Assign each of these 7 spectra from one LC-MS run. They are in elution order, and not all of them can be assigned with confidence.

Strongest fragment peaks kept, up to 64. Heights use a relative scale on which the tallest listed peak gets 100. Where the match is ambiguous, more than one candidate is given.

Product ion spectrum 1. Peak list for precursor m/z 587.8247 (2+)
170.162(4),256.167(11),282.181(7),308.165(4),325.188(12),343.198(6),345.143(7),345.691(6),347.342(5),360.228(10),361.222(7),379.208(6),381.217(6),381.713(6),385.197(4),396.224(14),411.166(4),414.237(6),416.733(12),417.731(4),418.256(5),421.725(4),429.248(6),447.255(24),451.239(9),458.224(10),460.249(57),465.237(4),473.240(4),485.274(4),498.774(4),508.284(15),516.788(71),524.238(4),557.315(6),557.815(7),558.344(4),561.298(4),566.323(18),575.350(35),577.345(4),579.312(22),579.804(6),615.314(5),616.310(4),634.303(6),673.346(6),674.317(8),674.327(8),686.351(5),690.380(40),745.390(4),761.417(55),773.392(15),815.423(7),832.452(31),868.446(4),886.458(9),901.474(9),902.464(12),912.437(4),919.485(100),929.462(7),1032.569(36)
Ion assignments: none
Best match: no peptide assigned

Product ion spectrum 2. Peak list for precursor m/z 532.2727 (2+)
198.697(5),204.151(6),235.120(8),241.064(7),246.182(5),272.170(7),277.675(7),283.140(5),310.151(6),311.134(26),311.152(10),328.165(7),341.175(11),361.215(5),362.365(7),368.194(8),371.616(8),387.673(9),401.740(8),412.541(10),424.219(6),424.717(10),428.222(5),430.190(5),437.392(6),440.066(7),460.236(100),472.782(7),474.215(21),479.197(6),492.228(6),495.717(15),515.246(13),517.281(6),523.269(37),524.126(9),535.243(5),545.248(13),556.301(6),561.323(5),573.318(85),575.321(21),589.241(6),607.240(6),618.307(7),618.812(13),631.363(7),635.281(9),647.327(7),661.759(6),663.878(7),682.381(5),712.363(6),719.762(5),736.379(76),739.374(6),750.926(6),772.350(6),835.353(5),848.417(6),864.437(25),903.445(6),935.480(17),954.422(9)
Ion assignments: 272.17 -> y2, 310.15 -> b3-H2O, 311.13 -> b3-NH3, 328.17 -> b3, 460.24 -> y4, 523.27 -> prec-H2O^2+, 556.30 -> y5-NH3, 573.32 -> y5, 736.38 -> y6, 864.44 -> y7, 935.48 -> y8
Best match: QAQYLGMPR, 99%
Elemental formula: C46H74N14O13S
Cleavages seen: 6 of 8
Residues the ladder does not order: G6-M7, P8-R9

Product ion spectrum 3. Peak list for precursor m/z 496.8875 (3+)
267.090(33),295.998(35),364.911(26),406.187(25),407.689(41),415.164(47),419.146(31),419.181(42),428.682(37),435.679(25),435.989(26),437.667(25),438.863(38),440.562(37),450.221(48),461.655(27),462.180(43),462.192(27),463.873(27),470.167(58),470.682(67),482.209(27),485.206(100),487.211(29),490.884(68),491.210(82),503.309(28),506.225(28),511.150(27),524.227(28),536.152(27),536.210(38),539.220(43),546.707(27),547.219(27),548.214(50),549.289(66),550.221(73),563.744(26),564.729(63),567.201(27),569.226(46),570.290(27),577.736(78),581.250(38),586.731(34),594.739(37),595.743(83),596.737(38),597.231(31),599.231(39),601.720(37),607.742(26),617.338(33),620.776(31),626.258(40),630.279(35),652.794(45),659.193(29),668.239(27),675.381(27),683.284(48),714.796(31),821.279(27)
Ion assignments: none
Best match: none found

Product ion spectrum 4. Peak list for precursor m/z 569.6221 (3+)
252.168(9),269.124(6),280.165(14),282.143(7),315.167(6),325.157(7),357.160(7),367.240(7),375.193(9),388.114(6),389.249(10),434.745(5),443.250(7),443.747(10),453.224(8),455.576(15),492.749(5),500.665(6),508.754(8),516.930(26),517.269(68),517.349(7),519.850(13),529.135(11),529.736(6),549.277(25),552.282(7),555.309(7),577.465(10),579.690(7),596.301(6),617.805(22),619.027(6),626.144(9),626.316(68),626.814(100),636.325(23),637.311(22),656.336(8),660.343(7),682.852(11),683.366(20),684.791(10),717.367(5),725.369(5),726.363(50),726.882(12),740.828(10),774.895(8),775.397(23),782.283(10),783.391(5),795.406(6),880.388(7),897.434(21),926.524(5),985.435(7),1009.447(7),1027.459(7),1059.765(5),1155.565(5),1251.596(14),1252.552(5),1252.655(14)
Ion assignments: 325.16 -> b4-H2O, 389.25 -> y3, 516.93 -> y13^3+, 549.28 -> y4, 617.81 -> y10-NH3^2+, 626.32 -> y10^2+, 626.81 -> y10^2+ M+1, 636.33 -> y5, 682.85 -> y11^2+, 717.37 -> y12-H2O^2+, 726.36 -> y12^2+, 774.90 -> y13^2+, 783.39 -> y6, 880.39 -> y7-NH3, 897.43 -> y7, 1009.45 -> y8-NH3, 1251.60 -> y10
Best match: SAPSIPKENFSC(+57.02)LTR, 99%
Elemental formula: C73H119N21O24S
Cleavages seen: 9 of 14
Residues the ladder does not order: S1-A2, P6-E8, L13-R15

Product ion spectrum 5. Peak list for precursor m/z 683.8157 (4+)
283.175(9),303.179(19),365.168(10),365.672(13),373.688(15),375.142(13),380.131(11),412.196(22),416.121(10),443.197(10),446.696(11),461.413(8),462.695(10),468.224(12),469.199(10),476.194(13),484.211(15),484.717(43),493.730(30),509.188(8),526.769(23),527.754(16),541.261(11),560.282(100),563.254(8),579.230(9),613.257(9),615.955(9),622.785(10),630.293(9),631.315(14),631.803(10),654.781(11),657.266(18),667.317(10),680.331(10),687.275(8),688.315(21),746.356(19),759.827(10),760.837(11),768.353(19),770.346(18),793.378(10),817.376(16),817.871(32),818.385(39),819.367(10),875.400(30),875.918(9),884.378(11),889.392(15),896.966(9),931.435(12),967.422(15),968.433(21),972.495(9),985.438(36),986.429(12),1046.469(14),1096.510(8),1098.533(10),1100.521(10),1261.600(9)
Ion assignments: 303.18 -> y2, 365.17 -> y6-NH3^2+, 373.69 -> y6^2+, 484.21 -> b9-H2O^2+, 484.72 -> b9-NH3^2+, 541.26 -> b10-NH3^2+, 560.28 -> y5, 622.79 -> y12-NH3^2+, 657.27 -> b6, 688.32 -> y13^2+, 746.36 -> y6, 759.83 -> y14-NH3^2+, 770.35 -> b7, 817.87 -> y15^2+, 884.38 -> b8, 931.44 -> y9, 967.42 -> b9-H2O, 985.44 -> b9, 1046.47 -> y10, 1098.53 -> b10, 1261.60 -> y12
Best match: FEAHGDINTIVC(+57.02)NSKDGGAWGAEQR, 99%
Elemental formula: C115H174N36O40S
Cleavages seen: 12 of 24
Residues the ladder does not order: F1-D6, V11-C12, S14-K15, G17-A19, G21-E23, Q24-R25

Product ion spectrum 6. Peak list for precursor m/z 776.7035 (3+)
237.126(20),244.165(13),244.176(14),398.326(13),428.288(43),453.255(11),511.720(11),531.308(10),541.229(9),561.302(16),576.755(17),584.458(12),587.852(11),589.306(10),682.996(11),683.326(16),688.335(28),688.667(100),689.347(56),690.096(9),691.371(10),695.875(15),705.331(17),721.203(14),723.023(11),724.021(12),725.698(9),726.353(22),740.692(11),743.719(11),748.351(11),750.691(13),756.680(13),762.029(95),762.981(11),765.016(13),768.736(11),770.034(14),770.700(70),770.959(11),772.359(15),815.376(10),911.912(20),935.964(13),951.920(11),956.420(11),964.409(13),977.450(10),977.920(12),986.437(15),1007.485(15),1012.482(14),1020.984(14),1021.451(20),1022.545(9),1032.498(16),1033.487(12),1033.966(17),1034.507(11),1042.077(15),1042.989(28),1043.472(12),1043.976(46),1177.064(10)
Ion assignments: none
Best match: unknown

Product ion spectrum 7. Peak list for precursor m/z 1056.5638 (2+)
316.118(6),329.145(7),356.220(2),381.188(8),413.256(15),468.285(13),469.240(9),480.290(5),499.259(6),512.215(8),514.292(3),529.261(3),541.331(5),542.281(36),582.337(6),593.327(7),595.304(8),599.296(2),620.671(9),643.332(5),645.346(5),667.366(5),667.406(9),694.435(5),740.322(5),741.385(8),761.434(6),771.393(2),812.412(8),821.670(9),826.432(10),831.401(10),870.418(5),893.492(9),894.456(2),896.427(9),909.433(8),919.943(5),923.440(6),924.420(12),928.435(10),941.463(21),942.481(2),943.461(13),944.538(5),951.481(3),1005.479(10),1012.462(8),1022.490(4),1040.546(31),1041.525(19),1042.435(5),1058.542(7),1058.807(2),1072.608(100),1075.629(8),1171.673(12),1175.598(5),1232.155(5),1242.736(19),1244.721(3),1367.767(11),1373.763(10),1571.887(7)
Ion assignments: 329.15 -> int. AQE, 356.22 -> int. LLE, 480.29 -> y4, 514.29 -> a5, 542.28 -> b5, 595.30 -> b6-H2O, 741.39 -> b7, 870.42 -> b8, 923.44 -> b9-H2O, 924.42 -> b9-NH3, 941.46 -> b9, 1040.55 -> b10, 1072.61 -> y10, 1171.67 -> y11, 1242.74 -> y12
Best match: DLLEAAQEAVPPADIVFSVK, 90%
Elemental formula: C96H154N22O31
Cleavages seen: 6 of 19
Residues the ladder does not order: D1-A5, A6-Q7, P11-V16, F17-K20

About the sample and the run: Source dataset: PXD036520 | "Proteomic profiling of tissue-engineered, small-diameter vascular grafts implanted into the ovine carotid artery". The sample under study is from Ovis aries. Proteins were subjected to digestion with trypsin. Acquisition instrument: timsTOF Pro.